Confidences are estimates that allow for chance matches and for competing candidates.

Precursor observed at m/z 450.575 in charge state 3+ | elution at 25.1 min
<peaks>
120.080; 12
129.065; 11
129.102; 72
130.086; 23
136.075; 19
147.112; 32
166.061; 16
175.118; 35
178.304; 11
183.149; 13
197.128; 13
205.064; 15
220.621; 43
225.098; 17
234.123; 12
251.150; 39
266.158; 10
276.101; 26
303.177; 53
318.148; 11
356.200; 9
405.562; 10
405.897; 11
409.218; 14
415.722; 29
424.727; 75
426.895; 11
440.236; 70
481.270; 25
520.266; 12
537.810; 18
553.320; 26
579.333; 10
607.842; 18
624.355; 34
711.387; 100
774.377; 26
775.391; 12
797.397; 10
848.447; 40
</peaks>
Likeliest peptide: AGM(+15.99)LLHSALHGAR (99%)
Bonds covered: 11 of 12 | Order not shown by the fragments: G11-A12
Matched peaks:
b2: 129.065
y1: 175.118
int GM(+15.99): 205.064
y4(2+): 220.621
int HS: 225.098
int LH: 251.150
b3: 276.101
y3: 303.177
int GM(+15.99)L: 318.148
y7(2+): 356.200
int LHSA: 409.218
y8-18(2+): 415.722
y8(2+): 424.727
y12(3+): 426.895
y4: 440.236
y9(2+): 481.270
y10(2+): 537.810
y5: 553.320
y6: 624.355
y7: 711.387
b8: 797.397
y8: 848.447

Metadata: The sample: organism: Dichocoenia stokesii; material: coral nubbin (tissue with skeleton). Digestion protease: trypsin. Instrument for these spectra: Orbitrap Fusion Lumos.